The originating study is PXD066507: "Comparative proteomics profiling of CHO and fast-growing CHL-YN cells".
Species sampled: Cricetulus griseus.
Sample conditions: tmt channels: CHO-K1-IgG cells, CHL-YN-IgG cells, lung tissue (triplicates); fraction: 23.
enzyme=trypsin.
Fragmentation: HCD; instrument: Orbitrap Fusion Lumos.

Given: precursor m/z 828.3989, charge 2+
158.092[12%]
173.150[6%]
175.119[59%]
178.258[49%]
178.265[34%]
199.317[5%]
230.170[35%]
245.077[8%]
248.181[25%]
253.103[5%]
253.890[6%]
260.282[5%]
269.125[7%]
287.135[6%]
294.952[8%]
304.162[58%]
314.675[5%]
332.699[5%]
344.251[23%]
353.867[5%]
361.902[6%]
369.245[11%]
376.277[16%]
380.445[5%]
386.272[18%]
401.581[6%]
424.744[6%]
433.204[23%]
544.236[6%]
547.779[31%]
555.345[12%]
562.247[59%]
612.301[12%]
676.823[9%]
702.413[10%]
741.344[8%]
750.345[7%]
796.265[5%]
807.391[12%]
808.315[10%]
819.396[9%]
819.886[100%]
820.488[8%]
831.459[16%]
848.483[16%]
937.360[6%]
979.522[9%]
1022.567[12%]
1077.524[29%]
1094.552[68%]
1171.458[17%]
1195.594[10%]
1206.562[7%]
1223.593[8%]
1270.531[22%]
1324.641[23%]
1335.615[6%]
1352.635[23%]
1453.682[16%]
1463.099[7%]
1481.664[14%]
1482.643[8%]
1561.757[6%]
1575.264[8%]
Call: (+229.16)-RVSFEMDEEER
Match confidence: 99%
Molecular formula: C66[13C]4H111N18[15N]O25S | Precursor mass error: +0.5 ppm | Intensity explained: 70% | Order taken from the database: S3-F4
Fragment annotation: [(158.09, "y_1-NH3"), (175.12, "y_1"), (230.17, "cleaved tag"), (245.08, "DE internal"), (287.14, "y_2-NH3"), (304.16, "y_2"), (386.27, "b_1"), (424.74, "b_5 2+"), (433.20, "y_3"), (544.24, "y_4-H2O"), (547.78, "b_7 2+"), (555.35, "b_3-NH3"), (562.25, "y_4"), (612.30, "b_8 2+"), (676.82, "b_9 2+"), (702.41, "b_4-NH3"), (741.34, "b_10 2+"), (808.32, "y_6"), (819.40, "parent-H2O 2+"), (819.89, "parent-NH3 2+"), (820.49, "a_5"), (831.46, "b_5-NH3"), (848.48, "b_5"), (937.36, "y_7"), (979.52, "b_6"), (1077.52, "b_7-NH3"), (1094.55, "b_7"), (1171.46, "y_9"), (1195.59, "a_8"), (1206.56, "b_8-NH3"), (1223.59, "b_8"), (1270.53, "y_10"), (1324.64, "a_9"), (1335.62, "b_9-NH3"), (1352.64, "b_9")]